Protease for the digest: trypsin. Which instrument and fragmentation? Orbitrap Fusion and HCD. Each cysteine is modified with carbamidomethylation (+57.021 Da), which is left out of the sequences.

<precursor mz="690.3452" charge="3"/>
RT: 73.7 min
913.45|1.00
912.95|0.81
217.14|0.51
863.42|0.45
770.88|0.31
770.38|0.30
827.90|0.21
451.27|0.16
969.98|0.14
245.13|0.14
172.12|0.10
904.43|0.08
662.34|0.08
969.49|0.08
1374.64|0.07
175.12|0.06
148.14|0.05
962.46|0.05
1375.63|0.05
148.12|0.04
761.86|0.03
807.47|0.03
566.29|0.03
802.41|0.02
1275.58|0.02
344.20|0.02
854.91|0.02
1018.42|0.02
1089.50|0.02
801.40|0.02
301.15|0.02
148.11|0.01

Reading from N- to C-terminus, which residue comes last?
Residue: arginine (R).

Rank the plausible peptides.
MIVADSECRAELKDYLR (99%)

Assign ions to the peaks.
  175.12 y1
  451.27 y3
  566.29 y4
  807.47 y6
  662.34 y10++
  770.38 y12++
  827.90 y13++
  863.42 y14++
  912.95 y15++
  969.49 y16++
  245.13 b2
  344.20 b3
  1375.63 b12
  761.86 y12-NH3++
  854.91 y14-NH3++
  904.43 y15-NH3++
  217.14 a2
  770.88 y12++ isotope
  913.45 y15++ isotope
  969.98 y16++ isotope